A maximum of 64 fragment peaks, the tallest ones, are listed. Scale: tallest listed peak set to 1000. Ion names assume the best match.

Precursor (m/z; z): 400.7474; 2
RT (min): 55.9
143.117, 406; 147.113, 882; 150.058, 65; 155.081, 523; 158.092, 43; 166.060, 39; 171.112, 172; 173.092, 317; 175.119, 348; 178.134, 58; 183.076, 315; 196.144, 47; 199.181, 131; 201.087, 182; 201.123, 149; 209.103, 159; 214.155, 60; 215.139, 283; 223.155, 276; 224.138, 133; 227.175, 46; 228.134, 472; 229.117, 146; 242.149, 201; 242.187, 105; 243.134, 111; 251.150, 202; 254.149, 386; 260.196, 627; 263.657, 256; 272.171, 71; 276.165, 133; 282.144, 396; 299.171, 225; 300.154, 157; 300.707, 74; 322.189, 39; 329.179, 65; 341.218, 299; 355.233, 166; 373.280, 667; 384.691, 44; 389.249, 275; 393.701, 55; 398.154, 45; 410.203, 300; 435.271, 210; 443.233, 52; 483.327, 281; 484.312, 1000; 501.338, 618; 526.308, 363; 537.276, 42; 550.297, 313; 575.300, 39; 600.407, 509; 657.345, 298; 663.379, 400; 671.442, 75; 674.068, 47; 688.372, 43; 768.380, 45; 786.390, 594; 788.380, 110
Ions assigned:
y1: 147.113
y2: 260.196
y3: 373.280
y4: 501.338
y5: 600.407
y5 2+: 300.707
y6: 671.442
b2: 201.087
b3: 300.154
y2-H2O: 242.187
y4-H2O: 483.327
y4-NH3: 484.312
b2-H2O: 183.076
b3-H2O: 282.144
b4-H2O: 410.203
a2: 173.092
AV-CO internal: 143.117
AV internal: 171.112
LL-CO internal: 199.181
QL-CO internal: 214.155
LL internal: 227.175
VQ internal: 228.134
QL internal: 242.149
AVQ internal: 299.171
VQL internal: 341.218
QLL internal: 355.233
Leading candidate: EAVQLLK
Probability correct: 99%
PTMs: none
Calculated mass: 799.4804 Da
Error: -0.1 ppm
Explained intensity: 57%
Backbone bonds with an ion: 6 of 6
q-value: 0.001

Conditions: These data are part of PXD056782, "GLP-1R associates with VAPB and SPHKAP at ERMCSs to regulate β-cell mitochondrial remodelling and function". In terms of species, the sample is from Rattus norvegicus. Proteolysis was carried out with trypsin. For these measurements the instrument was Q Exactive and fragmentation was done by HCD.